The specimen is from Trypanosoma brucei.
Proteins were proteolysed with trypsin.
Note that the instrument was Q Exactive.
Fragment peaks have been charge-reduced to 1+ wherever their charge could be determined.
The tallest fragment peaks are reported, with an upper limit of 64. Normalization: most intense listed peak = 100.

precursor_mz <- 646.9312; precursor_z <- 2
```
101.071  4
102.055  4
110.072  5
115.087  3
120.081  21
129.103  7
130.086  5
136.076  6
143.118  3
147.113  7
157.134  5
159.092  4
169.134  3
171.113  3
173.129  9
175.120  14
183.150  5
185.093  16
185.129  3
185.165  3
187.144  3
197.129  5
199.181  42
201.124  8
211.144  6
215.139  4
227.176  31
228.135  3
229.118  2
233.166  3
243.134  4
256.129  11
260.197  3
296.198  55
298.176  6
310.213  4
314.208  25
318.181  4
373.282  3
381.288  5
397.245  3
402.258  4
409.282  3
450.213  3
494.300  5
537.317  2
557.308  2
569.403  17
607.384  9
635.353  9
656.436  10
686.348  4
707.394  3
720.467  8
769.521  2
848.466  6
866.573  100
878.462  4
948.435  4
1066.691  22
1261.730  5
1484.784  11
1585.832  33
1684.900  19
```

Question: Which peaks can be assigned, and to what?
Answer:
| m/z | ion |
|---|---|
| 147.11 | y1 |
| 260.20 | y2 |
| 373.28 | y3 |
| 569.40 | y5 |
| 656.44 | y6 |
| 769.52 | y7 |
| 866.57 | y8 |
| 1066.69 | y10 |
| 227.18 | b2 |
| 314.21 | b3 |
| 129.10 | y1-H2O |
| 130.09 | y1-NH3 |
| 296.20 | b3-H2O |
| 409.28 | b4-H2O |
| 199.18 | a2 |
| 169.13 | PV-CO internal |
| 173.13 | LS-CO internal |
| 183.15 | IP-CO internal |
| 185.09 | SP internal |
| 197.13 | PV internal |
| 201.12 | LS internal |
| 211.14 | IP internal |
| 298.18 | SIP internal |
| 310.21 | PVL internal |
| 397.25 | LSPV internal |
| 494.30 | PLSPV internal |
| 607.38 | PLSPVL internal |

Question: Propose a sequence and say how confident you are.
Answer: ILSIPLSPVLLK, confident, 99%

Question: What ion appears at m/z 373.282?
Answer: The signal at m/z 373.282 is annotated y3: the last 3 residues (LLK), charge 1+.